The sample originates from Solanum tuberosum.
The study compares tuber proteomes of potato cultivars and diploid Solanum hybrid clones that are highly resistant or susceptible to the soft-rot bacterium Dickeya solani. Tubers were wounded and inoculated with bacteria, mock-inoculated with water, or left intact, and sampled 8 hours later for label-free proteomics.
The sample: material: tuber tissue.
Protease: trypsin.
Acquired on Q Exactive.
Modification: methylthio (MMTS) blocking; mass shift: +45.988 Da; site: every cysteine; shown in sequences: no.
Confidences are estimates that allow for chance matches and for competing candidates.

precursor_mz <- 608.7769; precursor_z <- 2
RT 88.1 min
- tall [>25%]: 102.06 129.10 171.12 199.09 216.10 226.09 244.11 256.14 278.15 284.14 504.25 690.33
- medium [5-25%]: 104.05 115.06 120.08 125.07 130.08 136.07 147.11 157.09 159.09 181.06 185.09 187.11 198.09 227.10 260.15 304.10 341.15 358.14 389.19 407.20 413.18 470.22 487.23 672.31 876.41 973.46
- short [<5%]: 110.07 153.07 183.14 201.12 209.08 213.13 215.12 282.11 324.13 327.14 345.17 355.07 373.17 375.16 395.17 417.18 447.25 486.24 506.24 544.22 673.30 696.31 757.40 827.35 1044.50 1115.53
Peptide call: NEPWWPEMK (0.99)
PTMs: none; Molecular formula: C57H77N13O15S; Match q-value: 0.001; Order taken from the database: N1-E2
Marked peaks: 147.11 -> y1, 278.15 -> y2, 407.20 -> y3, 504.25 -> y4, 690.33 -> y5, 876.41 -> y6, 973.46 -> y7, 487.23 -> y7²⁺, 341.15 -> b3, 389.19 -> y3-H2O, 486.24 -> y4-H2O, 672.31 -> y5-H2O, 673.30 -> y5-NH3, 216.10 -> a2, 358.14 -> internal PEM, 395.17 -> internal EPW-H2O, 413.18 -> internal EPW, 470.22 -> internal PWW, 544.22 -> internal WPEM, 696.31 -> internal PWWPE, 827.35 -> internal PWWPEM, 102.06 -> immonium E, 104.05 -> immonium M, 159.09 -> immonium W